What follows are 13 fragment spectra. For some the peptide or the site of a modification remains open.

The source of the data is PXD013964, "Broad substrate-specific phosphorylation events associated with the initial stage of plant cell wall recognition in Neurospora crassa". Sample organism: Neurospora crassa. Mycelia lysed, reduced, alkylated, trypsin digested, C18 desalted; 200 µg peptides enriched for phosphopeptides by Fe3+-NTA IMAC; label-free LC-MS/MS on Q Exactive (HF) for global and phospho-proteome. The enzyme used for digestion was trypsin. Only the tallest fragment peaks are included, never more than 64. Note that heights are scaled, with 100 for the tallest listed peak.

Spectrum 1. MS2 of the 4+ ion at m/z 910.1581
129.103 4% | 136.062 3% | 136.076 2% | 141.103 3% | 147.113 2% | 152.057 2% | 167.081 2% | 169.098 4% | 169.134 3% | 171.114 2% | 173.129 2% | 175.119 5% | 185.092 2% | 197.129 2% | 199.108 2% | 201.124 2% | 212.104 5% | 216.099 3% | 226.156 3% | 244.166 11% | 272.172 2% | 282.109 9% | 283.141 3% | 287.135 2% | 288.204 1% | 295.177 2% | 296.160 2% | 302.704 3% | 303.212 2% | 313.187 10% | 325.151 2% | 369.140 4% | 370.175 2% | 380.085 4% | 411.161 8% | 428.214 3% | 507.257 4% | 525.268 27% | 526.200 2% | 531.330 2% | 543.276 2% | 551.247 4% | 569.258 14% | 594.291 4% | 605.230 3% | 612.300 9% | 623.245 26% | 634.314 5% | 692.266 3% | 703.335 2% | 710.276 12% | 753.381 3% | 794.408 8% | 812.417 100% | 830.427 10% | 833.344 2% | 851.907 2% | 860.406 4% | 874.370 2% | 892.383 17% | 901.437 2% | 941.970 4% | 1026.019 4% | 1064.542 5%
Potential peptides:
* SQAAAASGASS(+79.97)PAPNAS(+79.97)PAPASSAYNKPYTGDVEKR isolated at M+1: 40%
* SQAAAAS(+79.97)GASSPAPNAS(+79.97)PAPASSAYNKPYTGDVEKR isolated at M+1: 15%
* SQAAAASGAS(+79.97)SPAPNAS(+79.97)PAPASSAYNKPYTGDVEKR isolated at M+1: 10%
* SQAAAAS(+79.97)GASS(+79.97)PAPNASPAPASSAYNKPYTGDVEKR isolated at M+1: 10%
Observed mass: 3636.603 Da (M+1 peak)
Ions assigned for the leading candidate:
136.076  imm(Y)
175.119  y1
216.099  b2
287.135  b3
303.212  y2
531.330  y4
543.276  y14+++
941.970  y17++
1026.019  y19++
1064.542  y9

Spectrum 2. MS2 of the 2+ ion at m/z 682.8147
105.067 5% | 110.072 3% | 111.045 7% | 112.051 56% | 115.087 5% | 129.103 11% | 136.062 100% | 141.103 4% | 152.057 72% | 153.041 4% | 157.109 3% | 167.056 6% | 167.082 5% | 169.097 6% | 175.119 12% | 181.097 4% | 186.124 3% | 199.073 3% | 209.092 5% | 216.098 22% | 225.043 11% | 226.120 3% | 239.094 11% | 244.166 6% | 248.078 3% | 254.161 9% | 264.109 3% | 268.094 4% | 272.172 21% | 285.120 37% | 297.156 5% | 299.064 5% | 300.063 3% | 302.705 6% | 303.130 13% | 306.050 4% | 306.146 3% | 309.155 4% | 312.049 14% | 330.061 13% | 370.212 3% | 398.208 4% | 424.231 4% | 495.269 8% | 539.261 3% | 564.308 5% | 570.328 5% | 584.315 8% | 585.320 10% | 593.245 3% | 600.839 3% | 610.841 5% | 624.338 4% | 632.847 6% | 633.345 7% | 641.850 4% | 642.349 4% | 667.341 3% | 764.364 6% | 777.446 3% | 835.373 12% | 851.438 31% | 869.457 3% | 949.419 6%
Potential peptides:
* SQSIPSTAPGS(+79.97)PR: 55%
* SQSIPS(+79.97)TAPGSPR: 25%
* SQSIPST(+79.97)APGSPR: 20%
From protein: 6-phosphofructo-2-kinase (NCU01728, V5INJ7)
Residues: 216-228
Observed mass: 1363.615 Da
Ions assigned for the leading candidate:
157.109  y1-H2O
175.119  y1
199.073  b2-NH3
216.098  b2
226.120  int APG
254.161  y2-H2O
272.172  y2
285.120  b3-H2O
303.130  b3
398.208  b4-H2O
495.269  y5-H3PO4
593.245  y5
949.419  y9

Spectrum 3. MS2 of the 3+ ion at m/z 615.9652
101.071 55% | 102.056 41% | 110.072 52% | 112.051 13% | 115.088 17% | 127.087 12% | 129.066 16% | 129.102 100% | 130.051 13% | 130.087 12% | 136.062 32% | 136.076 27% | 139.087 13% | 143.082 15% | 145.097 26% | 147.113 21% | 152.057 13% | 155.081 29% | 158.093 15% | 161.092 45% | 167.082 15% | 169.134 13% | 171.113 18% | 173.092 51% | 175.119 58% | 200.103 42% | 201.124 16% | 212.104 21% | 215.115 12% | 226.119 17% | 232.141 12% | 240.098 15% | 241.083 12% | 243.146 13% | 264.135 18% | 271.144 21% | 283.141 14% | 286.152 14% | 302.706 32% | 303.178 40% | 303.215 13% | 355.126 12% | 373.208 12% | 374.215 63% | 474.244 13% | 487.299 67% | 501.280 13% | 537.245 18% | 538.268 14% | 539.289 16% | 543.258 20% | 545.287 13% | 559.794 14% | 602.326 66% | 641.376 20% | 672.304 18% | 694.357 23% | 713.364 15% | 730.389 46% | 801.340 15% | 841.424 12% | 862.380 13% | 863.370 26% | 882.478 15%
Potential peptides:
* KNS(+79.97)VAGPGPNAAAQAAVTAA: 80%
Observed mass: 1844.874 Da
Ions assigned:
101.071  imm(Q)
143.082  y2-H2O
161.092  y2
226.119  b2-NH3
243.146  b2
537.245  b11++
539.289  b6-H3PO4
672.304  b14++
694.357  b16-H3PO4++

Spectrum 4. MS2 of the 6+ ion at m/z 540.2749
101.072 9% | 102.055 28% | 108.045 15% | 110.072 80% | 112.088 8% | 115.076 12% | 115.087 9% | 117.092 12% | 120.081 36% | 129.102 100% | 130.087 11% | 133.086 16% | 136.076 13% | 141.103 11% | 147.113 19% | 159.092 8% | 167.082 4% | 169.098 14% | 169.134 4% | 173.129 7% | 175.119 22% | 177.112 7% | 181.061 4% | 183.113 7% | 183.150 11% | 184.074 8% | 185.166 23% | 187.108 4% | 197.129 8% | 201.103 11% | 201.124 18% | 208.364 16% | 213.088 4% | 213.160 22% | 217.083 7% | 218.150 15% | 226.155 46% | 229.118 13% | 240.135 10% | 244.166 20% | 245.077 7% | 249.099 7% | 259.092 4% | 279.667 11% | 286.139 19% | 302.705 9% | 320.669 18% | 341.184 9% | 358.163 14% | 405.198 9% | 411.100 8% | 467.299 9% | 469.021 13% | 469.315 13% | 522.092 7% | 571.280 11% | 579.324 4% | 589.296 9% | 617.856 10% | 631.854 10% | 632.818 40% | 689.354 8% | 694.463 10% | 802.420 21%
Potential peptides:
* VLVEEVEDEDLHKPVSSSET(+79.97)PAAPKPKPK isolated at M+1: 40%
* VLVEEVEDEDLHKPVSS(+79.97)SETPAAPKPKPK isolated at M+1: 15%
* VLVEEVEDEDLHKPVS(+79.97)SSETPAAPKPKPK isolated at M+1: 15%
* VLVEEVEDEDLHKPVSSS(+79.97)ETPAAPKPKPK isolated at M+1: 15%
From protein: RNA binding effector protein Scp160 (NCU03897, V5IM50)
Residues: 30-58
Observed mass: 3235.606 Da (M+1 peak)
Ions assigned for the leading candidate:
102.055  imm(E)
110.072  imm(H)
129.102  y1-H2O
130.087  y1-NH3
147.113  y1
185.166  a2
213.160  b2
226.155  y2-H2O
240.135  int PAA
244.166  y2
358.163  int VEE
467.299  y9++
469.315  y4
694.463  y6

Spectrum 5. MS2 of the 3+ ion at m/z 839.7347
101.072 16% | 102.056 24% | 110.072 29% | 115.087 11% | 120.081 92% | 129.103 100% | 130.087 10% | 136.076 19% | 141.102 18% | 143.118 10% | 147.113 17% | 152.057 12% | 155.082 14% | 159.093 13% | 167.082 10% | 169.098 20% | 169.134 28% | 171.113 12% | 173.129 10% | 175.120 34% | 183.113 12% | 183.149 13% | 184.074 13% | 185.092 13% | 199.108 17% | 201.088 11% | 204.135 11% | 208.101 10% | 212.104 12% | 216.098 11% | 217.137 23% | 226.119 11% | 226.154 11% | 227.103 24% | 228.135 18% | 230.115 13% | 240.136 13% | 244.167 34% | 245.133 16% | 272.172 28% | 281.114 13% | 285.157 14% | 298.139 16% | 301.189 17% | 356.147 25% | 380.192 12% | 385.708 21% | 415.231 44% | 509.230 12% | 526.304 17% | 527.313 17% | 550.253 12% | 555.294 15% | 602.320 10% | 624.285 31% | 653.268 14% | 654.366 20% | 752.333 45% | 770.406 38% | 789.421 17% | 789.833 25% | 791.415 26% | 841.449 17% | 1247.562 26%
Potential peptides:
* RTNSSKLSLTT(+79.97)PGSGGQVDNSSSR isolated at M+1: 10%
* RTNS(+79.97)SKLSLTTPGSGGQVDNSSSR isolated at M+1: 5%
* RTNSS(+79.97)KLSLTTPGSGGQVDNSSSR isolated at M+1: 5%
* RTNSSKLS(+79.97)LTTPGSGGQVDNSSSR isolated at M+1: 5%
Observed mass: 2516.182 Da (M+1 peak)
Ions assigned for the leading candidate:
101.072  imm(Q)
175.120  y1
230.115  b4++
385.708  b7-NH3++
550.253  y5
624.285  y13++
770.406  b7-NH3
1247.562  y13

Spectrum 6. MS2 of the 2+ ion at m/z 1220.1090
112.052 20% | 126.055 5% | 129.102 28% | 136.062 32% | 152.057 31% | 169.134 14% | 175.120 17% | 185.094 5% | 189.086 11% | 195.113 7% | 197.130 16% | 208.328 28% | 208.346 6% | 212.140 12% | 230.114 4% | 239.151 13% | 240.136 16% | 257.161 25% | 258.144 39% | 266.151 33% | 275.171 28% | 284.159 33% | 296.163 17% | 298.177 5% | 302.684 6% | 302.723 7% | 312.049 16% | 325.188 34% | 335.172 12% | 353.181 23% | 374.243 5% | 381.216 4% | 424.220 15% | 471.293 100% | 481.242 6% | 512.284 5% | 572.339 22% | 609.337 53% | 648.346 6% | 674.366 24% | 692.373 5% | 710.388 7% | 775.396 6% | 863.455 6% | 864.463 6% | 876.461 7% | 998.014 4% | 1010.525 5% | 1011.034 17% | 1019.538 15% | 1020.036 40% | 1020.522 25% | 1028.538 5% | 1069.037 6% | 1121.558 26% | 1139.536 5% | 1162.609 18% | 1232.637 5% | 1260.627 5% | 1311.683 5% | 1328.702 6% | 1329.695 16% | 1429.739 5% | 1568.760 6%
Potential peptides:
* TSLPPASAGKT(+79.97)PSPTTYQTPVQK isolated at M+2: 50%
* TSLPPASAGKTPS(+79.97)PTTYQTPVQK isolated at M+2: 15%
* TS(+79.97)LPPASAGKTPSPTTYQTPVQK isolated at M+2: 15%
* T(+79.97)SLPPASAGKTPSPTTYQTPVQK isolated at M+2: 10%
From protein: Coronin (crn, Q7RXM4)
Residues: 490-512
Observed mass: 2438.203 Da (M+2 peak)
Ions assigned for the leading candidate:
129.102  y1-H2O
189.086  b2
230.114  int ASA
257.161  y2-H2O
258.144  y2-NH3
266.151  int PPA
275.171  y2
284.159  b3-H2O
298.177  int SLP
325.188  int PVQ
353.181  int PPAS
374.243  y3
381.216  b4-H2O
424.220  int PPASA
471.293  y4
481.242  int PPASAG
512.284  int PASAGK
572.339  y5
863.455  y7
864.463  y7 iso1
1019.538  y20-H3PO4++
1020.036  y20-H3PO4++ iso1
1162.609  y10
1328.702  y12-H2O
1329.695  y12-H2O iso1
1429.739  y13-H3PO4

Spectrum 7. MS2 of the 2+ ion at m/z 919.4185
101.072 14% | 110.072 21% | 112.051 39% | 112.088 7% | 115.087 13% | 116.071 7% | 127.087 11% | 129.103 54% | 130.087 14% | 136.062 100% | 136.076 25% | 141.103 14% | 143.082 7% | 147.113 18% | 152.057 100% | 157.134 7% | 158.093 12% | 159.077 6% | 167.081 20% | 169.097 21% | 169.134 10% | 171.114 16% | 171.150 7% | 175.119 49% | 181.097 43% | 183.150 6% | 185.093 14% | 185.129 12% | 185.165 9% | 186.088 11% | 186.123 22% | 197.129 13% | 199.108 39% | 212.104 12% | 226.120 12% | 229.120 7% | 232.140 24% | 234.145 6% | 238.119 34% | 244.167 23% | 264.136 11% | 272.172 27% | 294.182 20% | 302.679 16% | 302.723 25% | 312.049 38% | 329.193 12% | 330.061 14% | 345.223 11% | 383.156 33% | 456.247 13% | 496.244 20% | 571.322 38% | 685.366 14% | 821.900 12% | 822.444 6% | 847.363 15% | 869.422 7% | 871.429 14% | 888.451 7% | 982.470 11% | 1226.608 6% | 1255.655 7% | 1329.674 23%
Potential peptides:
* SDPTIVQQGSSS(+79.97)PELGR: 50%
* SDPTIVQQGS(+79.97)SSPELGR: 25%
* SDPTIVQQGSS(+79.97)SPELGR: 10%
From protein: Uncharacterized protein (NCU01283, V5IMD1)
Residues: 1231-1247
Observed mass: 1836.822 Da
Ions assigned for the leading candidate:
101.072  imm(Q)
112.088  imm(R-NH3)
158.093  y1-NH3
175.119  y1
232.140  y2
345.223  y3
383.156  b4-H2O
496.244  b5-H2O
571.322  y5
869.422  b8
871.429  y9-H3PO4
1226.608  y12-H3PO4

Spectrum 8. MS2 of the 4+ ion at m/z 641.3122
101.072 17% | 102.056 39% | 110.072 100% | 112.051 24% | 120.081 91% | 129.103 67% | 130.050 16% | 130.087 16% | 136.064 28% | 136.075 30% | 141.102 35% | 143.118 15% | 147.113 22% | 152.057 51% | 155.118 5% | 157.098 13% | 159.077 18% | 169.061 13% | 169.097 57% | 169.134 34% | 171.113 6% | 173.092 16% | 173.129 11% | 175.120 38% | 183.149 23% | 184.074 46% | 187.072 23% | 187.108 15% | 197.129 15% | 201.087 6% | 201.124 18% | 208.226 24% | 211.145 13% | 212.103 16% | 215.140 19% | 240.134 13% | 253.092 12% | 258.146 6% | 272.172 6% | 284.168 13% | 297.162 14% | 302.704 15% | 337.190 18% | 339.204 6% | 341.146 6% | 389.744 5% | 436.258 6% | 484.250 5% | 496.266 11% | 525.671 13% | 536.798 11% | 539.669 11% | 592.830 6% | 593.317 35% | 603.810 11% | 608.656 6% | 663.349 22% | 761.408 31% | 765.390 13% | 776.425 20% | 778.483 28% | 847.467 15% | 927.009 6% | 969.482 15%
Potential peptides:
* APVSASPLLPRS(+79.97)PAAHS(+79.97)PAPPHSR isolated at M+2: 30%
* APVSAS(+79.97)PLLPRSPAAHS(+79.97)PAPPHSR isolated at M+2: 30%
* APVS(+79.97)ASPLLPRSPAAHS(+79.97)PAPPHSR isolated at M+2: 15%
Observed mass: 2561.220 Da (M+2 peak)
Ions assigned for the leading candidate:
110.072  imm(H)
141.102  a2
169.097  b2
175.120  y1
240.134  int PAA
258.146  int VSA
297.162  y5++
337.190  b4-H2O
484.250  y9-H3PO4++
496.266  y4
593.317  y5
603.810  y12-H3PO4++
761.408  y7

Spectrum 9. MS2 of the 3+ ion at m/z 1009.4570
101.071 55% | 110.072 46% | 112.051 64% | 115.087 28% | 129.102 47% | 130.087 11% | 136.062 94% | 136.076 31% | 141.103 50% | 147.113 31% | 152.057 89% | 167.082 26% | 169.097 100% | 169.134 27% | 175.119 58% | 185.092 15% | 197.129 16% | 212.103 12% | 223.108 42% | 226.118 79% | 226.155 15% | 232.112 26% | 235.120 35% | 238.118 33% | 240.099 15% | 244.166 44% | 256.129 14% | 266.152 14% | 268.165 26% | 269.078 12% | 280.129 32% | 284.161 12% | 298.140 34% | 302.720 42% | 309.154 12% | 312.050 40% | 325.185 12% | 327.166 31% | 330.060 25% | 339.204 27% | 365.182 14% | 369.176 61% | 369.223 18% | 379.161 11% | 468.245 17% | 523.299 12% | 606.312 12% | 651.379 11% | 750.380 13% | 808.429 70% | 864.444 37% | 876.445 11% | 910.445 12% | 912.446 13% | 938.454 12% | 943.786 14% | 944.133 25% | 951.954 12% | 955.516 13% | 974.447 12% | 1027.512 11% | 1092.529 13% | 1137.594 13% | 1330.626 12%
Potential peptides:
* GRDNS(+79.97)VGSQS(+79.97)PAPLPHQTLDPTSPPGPR isolated at M+1: 30%
* GRDNSVGS(+79.97)QS(+79.97)PAPLPHQTLDPTSPPGPR isolated at M+1: 20%
Observed mass: 3025.349 Da (M+1 peak)
Ions assigned for the leading candidate:
101.071  imm(Q)
110.072  imm(H)
175.119  y1
523.299  y5
750.380  y14++
808.429  y8
1137.594  y11

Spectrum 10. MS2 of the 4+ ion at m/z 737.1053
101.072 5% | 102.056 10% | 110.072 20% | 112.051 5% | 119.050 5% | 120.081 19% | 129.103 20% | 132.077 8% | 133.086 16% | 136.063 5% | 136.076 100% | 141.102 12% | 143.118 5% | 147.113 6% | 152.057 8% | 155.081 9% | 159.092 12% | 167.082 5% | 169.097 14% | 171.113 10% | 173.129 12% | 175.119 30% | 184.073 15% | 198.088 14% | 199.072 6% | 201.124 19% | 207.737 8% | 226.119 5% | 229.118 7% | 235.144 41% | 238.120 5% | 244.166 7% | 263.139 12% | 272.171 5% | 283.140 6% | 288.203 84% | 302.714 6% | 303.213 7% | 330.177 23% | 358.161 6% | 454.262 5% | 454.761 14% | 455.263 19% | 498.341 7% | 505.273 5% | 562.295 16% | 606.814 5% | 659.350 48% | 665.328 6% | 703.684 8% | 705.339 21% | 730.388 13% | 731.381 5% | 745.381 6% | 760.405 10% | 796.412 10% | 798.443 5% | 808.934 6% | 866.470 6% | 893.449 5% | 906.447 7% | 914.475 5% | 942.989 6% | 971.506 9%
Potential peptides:
* LGTDT(+79.97)PPVRPVSAYSLTESYAPGAGTTR isolated at M+1: 40%
* LGTDTPPVRPVS(+79.97)AYSLTESYAPGAGTTR isolated at M+1: 10%
* LGT(+79.97)DTPPVRPVSAYSLTESYAPGAGTTR isolated at M+1: 10%
* LGTDTPPVRPVSAYSLTES(+79.97)YAPGAGTTR isolated at M+1: 10%
Observed mass: 2944.392 Da (M+1 peak)
Ions assigned for the leading candidate:
102.056  imm(E)
136.076  imm(Y)
143.118  a2
171.113  b2
175.119  y1
226.119  int APG
244.166  a3
283.140  int PGAG
330.177  y7++
505.273  y5
562.295  y6
659.350  y7
730.388  y8
893.449  y9

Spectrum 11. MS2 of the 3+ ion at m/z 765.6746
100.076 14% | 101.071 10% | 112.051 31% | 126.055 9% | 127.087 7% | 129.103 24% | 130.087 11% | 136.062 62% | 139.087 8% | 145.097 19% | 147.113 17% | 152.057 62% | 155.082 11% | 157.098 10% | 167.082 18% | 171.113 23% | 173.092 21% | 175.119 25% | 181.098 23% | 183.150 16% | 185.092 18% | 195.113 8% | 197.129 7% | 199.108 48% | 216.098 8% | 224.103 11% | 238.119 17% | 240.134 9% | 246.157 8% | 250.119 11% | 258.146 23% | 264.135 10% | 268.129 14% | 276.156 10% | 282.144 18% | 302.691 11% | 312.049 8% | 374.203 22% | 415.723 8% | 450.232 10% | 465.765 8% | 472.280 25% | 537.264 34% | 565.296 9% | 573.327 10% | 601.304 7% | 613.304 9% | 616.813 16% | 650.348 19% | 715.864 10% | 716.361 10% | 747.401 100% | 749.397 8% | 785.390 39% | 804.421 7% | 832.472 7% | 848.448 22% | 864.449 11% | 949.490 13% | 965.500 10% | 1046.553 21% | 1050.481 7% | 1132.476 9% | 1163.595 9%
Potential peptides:
* ATNTGRTT(+79.97)PST(+79.97)PTTPLSSTSR isolated at M+1: 65%
* ATNTGRT(+79.97)TPST(+79.97)PTTPLSSTSR isolated at M+1: 15%
* ATNTGRTTPS(+79.97)T(+79.97)PTTPLSSTSR isolated at M+1: 10%
From protein: DH domain-containing protein (NCU10282, A7UW66)
Residues: 617-637
Observed mass: 2294.002 Da (M+1 peak)
Ions assigned for the leading candidate:
145.097  a2
155.082  b2-H2O
173.092  b2
175.119  y1
374.203  y7++
415.723  y8-H2O++
450.232  y4
537.264  y5
565.296  y11-H3PO4++
601.304  b6
650.348  y6
747.401  y7
785.390  b8-H3PO4
848.448  y8
949.490  y9
1046.553  y10

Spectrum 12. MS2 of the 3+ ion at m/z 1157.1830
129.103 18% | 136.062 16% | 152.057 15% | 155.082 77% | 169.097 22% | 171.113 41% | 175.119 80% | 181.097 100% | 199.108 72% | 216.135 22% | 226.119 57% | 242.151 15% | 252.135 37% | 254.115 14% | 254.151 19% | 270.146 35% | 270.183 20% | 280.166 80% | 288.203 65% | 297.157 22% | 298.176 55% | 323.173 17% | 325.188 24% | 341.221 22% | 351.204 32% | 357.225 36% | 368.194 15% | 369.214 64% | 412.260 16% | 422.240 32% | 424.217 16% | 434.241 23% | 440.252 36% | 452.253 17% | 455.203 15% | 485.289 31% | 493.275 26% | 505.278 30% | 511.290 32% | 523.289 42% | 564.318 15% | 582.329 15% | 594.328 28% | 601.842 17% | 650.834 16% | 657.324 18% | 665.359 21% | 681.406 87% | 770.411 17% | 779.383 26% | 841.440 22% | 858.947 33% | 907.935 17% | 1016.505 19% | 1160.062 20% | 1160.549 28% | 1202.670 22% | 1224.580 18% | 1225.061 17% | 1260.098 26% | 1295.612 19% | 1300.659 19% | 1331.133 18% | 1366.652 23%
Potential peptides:
* ATAPTVAAAAEATDEADAEQADARPQS(+79.97)PVQS(+79.97)IR isolated at M+1: 60%
Observed mass: 3468.527 Da (M+1 peak)
Ions assigned:
155.082  b2-H2O
175.119  y1
216.135  a3
226.119  b3-H2O
242.151  int VAA
252.135  int TAP-H2O
270.146  int TAP
280.166  int PTV-H2O
288.203  y2
298.176  int PTV
323.173  b4-H2O
325.188  int PVQ
357.225  y3-H3PO4
369.214  int APTV
424.217  b5-H2O
440.252  int PTVAA
455.203  y3
485.289  y4-H3PO4
511.290  int PTVAAA
523.289  b6-H2O
594.328  b7-H2O
650.834  y11-H3PO4++
665.359  b8-H2O
681.406  y6-H3PO4
779.383  y6
907.935  y16-H3PO4++
1300.659  y11-H3PO4

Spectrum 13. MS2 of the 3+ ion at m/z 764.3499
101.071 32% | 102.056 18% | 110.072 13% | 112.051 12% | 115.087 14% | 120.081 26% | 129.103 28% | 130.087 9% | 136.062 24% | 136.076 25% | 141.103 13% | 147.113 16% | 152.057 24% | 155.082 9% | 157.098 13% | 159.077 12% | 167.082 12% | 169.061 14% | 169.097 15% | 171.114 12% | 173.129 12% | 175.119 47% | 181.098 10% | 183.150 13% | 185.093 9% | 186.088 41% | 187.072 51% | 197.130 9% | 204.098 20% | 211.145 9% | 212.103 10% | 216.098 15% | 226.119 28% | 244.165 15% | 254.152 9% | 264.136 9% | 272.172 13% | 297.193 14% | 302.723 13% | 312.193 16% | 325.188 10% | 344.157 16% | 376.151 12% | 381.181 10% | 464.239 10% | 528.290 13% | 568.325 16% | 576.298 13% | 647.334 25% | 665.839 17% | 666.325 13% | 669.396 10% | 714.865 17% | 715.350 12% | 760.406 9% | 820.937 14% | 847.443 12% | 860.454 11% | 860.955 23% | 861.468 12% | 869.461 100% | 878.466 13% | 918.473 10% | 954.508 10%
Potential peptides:
* T(+79.97)RSHMAFENTSTSIAAAQMR isolated at M+1: 35%
* TRS(+79.97)HMAFENTSTSIAAAQMR isolated at M+1: 25%
* TRSHMAFENTS(+79.97)TSIAAAQMR isolated at M+1: 5%
Observed mass: 2290.028 Da (M+1 peak)
Ions assigned for the leading candidate:
101.071  imm(Q)
102.056  imm(E)
110.072  imm(H)
120.081  imm(F)
175.119  y1
464.239  b4-H3PO4
576.298  y5
647.334  y6
666.325  b6-H3PO4
760.406  y7
847.443  y8